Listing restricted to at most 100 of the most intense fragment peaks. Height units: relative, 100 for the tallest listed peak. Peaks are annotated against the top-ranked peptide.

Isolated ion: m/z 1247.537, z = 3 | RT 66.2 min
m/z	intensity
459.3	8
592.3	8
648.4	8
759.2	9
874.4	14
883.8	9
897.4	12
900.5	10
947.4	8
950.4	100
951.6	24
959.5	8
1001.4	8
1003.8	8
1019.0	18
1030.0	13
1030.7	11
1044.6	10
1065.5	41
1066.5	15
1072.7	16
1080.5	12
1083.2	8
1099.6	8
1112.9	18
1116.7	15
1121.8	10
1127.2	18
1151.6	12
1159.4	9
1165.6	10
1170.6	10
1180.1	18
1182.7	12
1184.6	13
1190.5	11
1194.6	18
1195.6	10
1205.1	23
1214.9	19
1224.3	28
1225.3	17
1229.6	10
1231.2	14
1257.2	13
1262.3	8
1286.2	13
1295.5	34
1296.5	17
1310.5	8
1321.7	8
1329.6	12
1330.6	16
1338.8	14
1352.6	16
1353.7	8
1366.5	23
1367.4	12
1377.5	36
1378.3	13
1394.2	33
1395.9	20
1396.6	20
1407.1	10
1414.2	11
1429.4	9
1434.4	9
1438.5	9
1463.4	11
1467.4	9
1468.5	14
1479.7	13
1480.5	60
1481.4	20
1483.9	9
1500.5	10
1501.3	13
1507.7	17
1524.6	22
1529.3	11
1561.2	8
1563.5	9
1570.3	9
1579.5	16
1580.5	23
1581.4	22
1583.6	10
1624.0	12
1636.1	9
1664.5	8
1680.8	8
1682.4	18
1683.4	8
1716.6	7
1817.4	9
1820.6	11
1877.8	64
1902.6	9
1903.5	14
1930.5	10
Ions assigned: 648.4 y10 2+ | 759.2 b7 | 874.4 b8 | 950.4 y7 | 951.6 y7 isotope | 1001.4 y17 2+ | 1030.0 y18 2+ | 1065.5 y8 | 1066.5 y8 isotope | 1080.5 y19 2+ | 1182.7 y21 2+ | 1194.6 y9 | 1195.6 y9 isotope | 1262.3 b11 | 1295.5 y10 | 1296.5 y10 isotope | 1338.8 b25 2+ | 1366.5 y11 | 1367.4 y11 isotope | 1377.5 b12 | 1378.3 b12 isotope | 1395.9 b26 2+ | 1434.4 y25 2+ | 1480.5 y12 | 1481.4 y12 isotope | 1524.6 b13 | 1563.5 b14-H2O | 1579.5 y13 | 1664.5 b15-H2O | 1682.4 b15 | 1683.4 b15 isotope
Peptide call: GC(cam)NIKGEDDSWDFGTGAGFFVNATEDPWNTNYR, 99%
Modifications: carbamidomethylation on C2
Matched intensity: 41%
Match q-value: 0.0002
Organism: Rattus norvegicus
Precursor neutral mass: 3739.589 Da

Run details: Species of origin: Rattus norvegicus. Conditions of this sample: strain: Brown Norway; material: retina. Enzyme used for proteolysis: trypsin. The spectra were recorded on LTQ Orbitrap Velos. MS2 resolution: low (0.5 m/z tolerance).